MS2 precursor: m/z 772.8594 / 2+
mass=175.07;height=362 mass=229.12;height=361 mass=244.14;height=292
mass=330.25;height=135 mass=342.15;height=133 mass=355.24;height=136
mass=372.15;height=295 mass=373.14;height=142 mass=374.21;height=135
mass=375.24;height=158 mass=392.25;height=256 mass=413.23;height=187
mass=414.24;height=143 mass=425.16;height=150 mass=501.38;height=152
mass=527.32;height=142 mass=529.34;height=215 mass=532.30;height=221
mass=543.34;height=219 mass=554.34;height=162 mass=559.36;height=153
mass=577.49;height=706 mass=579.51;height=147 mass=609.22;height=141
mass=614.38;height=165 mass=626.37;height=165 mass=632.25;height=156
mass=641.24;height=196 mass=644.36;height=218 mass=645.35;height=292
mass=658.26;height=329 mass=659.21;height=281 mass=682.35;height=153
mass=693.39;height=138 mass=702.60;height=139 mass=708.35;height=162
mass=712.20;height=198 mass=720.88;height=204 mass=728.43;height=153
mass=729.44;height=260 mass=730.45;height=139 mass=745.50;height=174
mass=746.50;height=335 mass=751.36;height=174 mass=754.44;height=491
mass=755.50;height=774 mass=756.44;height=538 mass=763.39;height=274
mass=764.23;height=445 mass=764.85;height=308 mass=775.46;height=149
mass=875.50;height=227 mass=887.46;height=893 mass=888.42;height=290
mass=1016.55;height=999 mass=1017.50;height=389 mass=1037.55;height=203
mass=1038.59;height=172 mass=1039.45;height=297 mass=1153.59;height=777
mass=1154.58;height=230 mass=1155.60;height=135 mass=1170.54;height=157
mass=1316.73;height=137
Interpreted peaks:
175.07,y1 +R
532.30,y4 +NNE
645.35,y5 +I
887.46,y7 +IE
1016.55,y8 +E
1153.59,y9 +H
577.49,y9 2+
1316.73,y10 +Y
229.12,b2 +NN
392.25,b3 +Y
529.34,b4 +H
658.26,b5 +E
375.24,b3-NH3
641.24,b5-NH3
764.23,prec-H2O 2+
888.42,y7 isotope
1017.50,y8 isotope
1154.58,y9 isotope
Suggested sequence: NNYHEIEINNER (prob. 99%)
Elemental formula: C64H97N21O24
Mass error: +1.8 ppm
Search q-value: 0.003
Precursor neutral mass: 1543.704 Da
Residues whose order the peaks leave open: I6-E7, N9-E11

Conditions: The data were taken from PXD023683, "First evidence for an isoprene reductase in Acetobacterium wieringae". Conditions of this sample: organism: enrichment culture (Acetobacterium wieringae and Comamonas sp.); material: cells; medium: H2/bicarbonate minimal medium; treatment: no isoprene; time: 10 days. For digestion, trypsin was used. The spectra come from Orbitrap Fusion Lumos, and fragmentation was by HCD. Low-resolution MS/MS; allow 0.5 m/z on fragment masses.